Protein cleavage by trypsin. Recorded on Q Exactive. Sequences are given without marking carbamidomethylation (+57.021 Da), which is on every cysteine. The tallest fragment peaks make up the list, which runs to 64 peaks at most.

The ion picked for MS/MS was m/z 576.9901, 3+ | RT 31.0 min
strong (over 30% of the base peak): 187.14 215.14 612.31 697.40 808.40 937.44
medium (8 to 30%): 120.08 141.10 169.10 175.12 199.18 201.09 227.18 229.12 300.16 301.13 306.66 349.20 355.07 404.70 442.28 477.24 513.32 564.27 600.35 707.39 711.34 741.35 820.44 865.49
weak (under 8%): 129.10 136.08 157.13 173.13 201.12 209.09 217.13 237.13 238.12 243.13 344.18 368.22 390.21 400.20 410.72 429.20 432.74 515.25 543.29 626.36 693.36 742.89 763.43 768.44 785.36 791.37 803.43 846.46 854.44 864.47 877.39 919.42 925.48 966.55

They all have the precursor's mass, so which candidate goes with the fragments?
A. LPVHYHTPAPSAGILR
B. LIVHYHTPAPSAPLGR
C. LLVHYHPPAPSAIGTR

Answer: B

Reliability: 99%
Peak annotations:
175.12 → y1
442.28 → y4
513.32 → y5
600.35 → y6
697.40 → y7
349.20 → y7(2+)
768.44 → y8
865.49 → y9
966.55 → y10
227.18 → b2
626.36 → b5
763.43 → b6
864.47 → b7
432.74 → b7(2+)
543.29 → y11-H2O(2+)
693.36 → y13-H2O(2+)
742.89 → y14-H2O(2+)
846.46 → b7-H2O
199.18 → a2
400.20 → internal VHY
136.08 → Imm-Y